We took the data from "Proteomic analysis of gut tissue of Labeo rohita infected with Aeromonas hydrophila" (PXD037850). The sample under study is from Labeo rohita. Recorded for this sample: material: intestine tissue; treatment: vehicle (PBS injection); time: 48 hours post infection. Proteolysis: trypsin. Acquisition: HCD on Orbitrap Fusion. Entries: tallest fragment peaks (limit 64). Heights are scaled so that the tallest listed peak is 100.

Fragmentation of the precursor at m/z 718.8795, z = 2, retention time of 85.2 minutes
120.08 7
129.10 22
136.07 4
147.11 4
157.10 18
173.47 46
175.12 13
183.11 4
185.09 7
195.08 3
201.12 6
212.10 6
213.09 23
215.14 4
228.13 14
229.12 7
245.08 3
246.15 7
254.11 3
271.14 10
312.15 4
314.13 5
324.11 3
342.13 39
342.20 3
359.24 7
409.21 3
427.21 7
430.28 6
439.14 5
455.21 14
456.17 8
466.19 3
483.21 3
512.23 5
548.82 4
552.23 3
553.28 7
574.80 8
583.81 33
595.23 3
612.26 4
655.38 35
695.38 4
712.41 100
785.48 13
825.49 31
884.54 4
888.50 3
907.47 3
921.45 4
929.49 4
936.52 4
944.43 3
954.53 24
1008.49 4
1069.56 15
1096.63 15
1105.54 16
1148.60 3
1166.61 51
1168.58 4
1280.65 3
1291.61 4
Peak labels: 175.12: y1, 246.15: y2, 359.24: y3, 430.28: y4, 655.38: y6, 712.41: y7, 825.49: y8, 954.53: y9, 1069.56: y10, 1166.61: y11, 583.81: y11^2, 1280.65: y12, 157.10: b1, 271.14: b2, 483.21: b4, 612.26: b5, 695.38: y7-NH3, 936.52: y9-H2O, 1148.60: y11-H2O, 574.80: y11-H2O^2, 254.11: b2-NH3, 466.19: b4-NH3, 595.23: b5-NH3, 129.10: a1, 185.09: int PD-CO, 212.10: int NP, 213.09: int PD, 245.08: int DE, 324.11: int PDE-H2O, 342.13: int PDE, 455.21: int PDEL, 456.17: int NPDE, 512.23: int PDELG
Match: [Carbamyl]-LNPDELGPQALAR
ID confidence: leaning
Alternatives: nothing close
Precursor neutral mass: 1435.744 Da